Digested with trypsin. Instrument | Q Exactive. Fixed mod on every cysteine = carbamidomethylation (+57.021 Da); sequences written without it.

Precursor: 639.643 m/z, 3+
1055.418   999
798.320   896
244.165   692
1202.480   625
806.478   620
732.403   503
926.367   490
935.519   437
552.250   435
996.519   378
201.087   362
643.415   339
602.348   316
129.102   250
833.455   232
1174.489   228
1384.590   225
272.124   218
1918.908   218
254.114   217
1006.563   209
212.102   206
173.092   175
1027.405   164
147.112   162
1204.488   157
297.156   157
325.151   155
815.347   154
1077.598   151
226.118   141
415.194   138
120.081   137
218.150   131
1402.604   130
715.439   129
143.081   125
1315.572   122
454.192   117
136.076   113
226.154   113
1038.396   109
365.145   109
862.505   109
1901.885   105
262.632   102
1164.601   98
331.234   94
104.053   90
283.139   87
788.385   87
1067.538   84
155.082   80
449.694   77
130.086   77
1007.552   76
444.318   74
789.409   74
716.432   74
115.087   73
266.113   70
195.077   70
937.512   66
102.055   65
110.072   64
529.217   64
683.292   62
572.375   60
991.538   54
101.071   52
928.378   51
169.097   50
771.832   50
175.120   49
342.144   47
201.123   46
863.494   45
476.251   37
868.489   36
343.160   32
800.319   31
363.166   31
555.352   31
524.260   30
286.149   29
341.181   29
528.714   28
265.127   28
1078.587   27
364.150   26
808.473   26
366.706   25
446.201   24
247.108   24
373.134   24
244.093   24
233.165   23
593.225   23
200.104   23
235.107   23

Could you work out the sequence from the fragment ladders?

Converting the precursor at m/z 639.643 (3+) to neutral mass gives 1915.907 Da.

y ladder, starting at 19.018 for water plus a proton, read from the C-terminus:
y1 147.112: +128.094 = K
y2 244.165: +97.053 = P
y(n) 602.348: +358.183 = a gap, not read here
y(n) 715.439: +113.091 = L/I
y(n) 862.505: +147.066 = F
y(n) 991.538: +129.033 = E
Step from the last y ion to MH+: 925.38 = a gap, not read here

b series, N-terminal end first, starting from the mass of a proton (1.007):
b2 286.149: +285.142 = tentatively E + R, or V + W, order unknown
b3 415.194: +129.045 = E
b4 552.250: +137.056 = H
b5 683.292: +131.042 = M
b6 798.320: +115.028 = D
b7 926.367: +128.047 = Q
b8 1055.418: +129.051 = E
b9 1202.480: +147.062 = F
b10 1315.572: +113.092 = L/I
b11 1402.604: +87.032 = S

Between the cleavages of b 1402.604 and y 244.165, by the precursor mass: 271.15 = a gap, not read here

From these steps alone: (285.142 Da)EHMDQEFLS(271.15 Da)PK. L = Leu or Ile.

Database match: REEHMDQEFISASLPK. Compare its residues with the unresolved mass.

The gap of 285.142 is RE, calculated 285.144.
The gap of 271.15 is ASL, calculated 271.153.
The whole peptide comes to 1915.910 Da, against 1915.907 measured.

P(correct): 0.99
Marked peaks:
imm(Q): 101.07
imm(E): 102.06
imm(M): 104.05
imm(H): 110.07
imm(F): 120.08
y1-H2O: 129.10
y1-NH3: 130.09
y1: 147.11
int. IS: 201.12
y2-H2O: 226.15
int. DQ: 244.09
y2: 244.17
b2: 286.15
b5++: 342.14
int. DQE: 373.13
b3: 415.19
a4: 524.26
b4: 552.25
b9-NH3++: 593.23
y6: 602.35
b5: 683.29
y7: 715.44
b13-H2O++: 771.83
b6: 798.32
y8: 862.51
b7: 926.37
y9: 991.54
b8-NH3: 1038.40
b8: 1055.42
a9: 1174.49
b9: 1202.48
b10: 1315.57
b11-H2O: 1384.59
b11: 1402.60